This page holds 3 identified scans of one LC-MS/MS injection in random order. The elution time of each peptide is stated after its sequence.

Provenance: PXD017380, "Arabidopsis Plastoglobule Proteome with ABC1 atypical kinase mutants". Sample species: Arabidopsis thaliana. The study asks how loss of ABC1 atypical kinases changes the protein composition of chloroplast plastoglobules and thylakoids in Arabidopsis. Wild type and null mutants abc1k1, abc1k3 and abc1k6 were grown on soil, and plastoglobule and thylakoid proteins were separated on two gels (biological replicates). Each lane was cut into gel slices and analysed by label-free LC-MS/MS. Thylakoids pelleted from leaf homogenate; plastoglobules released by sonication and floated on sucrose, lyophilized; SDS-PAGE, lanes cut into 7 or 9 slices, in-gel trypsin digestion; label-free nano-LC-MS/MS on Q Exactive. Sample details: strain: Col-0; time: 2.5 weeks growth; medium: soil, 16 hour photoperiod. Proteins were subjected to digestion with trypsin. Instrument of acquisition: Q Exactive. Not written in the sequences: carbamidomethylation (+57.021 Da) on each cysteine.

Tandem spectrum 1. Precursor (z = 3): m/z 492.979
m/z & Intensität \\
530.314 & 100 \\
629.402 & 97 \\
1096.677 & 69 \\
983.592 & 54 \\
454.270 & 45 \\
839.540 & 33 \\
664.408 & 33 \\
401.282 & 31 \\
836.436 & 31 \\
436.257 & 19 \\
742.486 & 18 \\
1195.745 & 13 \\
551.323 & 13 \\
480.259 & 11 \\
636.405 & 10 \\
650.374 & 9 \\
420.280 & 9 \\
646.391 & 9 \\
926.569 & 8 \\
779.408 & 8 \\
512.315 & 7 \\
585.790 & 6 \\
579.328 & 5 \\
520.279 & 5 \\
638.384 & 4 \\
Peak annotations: [(629.402, "y5"), (742.486, "y6 +L"), (839.540, "y7 +P"), (926.569, "y8 +S"), (983.592, "y9 +G"), (1096.677, "y10 +I"), (1195.745, "y11 +V"), (638.384, "b7"), (512.315, "y4-18"), (454.270, "PVIGS internal"), (551.323, "PVIGSP internal")]
Best candidate: AIPVIGSPLVELLR 0.99
RT: 46.4 min

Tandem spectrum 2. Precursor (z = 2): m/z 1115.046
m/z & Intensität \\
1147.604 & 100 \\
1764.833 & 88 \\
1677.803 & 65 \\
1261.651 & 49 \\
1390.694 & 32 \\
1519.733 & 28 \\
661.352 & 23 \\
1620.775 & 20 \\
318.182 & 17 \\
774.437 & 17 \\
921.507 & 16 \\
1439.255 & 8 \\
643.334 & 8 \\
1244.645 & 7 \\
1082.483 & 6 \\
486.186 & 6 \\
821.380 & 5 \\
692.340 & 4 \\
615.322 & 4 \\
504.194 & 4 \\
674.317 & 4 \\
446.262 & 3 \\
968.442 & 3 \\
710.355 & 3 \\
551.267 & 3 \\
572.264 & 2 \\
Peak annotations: [(446.262, "y4"), (661.352, "y6 +QS"), (774.437, "y7 +I"), (921.507, "y8 +F"), (1147.604, "y10 +PE"), (1261.651, "y11 +N"), (1390.694, "y12 +E"), (1519.733, "y13 +E"), (1620.775, "y14 +T"), (1677.803, "y15 +G"), (1764.833, "y16 +S"), (318.182, "b3 +FGI"), (710.355, "b7"), (968.442, "b9 +EE"), (1082.483, "b10 +N"), (692.340, "b7-18"), (821.380, "b8-18")]
Best candidate: FGIFSGTEENPEFIQSVEAK 0.99
RT: 42.2 min

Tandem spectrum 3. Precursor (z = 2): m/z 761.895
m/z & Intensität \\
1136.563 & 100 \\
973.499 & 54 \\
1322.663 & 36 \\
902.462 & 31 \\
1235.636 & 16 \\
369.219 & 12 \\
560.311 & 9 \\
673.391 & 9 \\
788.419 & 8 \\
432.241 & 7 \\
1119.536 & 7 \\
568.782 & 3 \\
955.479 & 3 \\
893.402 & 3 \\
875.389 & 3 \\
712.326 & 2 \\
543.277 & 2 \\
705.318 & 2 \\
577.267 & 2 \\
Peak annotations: [(560.311, "y5"), (673.391, "y6 +I"), (788.419, "y7 +D"), (902.462, "y8 +N"), (973.499, "y9 +A"), (1136.563, "y10 +Y"), (568.782, "y10^2"), (1235.636, "y11 +V"), (1322.663, "y12 +S"), (543.277, "y5-17"), (1119.536, "y10-17"), (369.219, "b4-18")]
Best candidate: SLSVYANDIQTSPK 0.99
RT: 31.7 min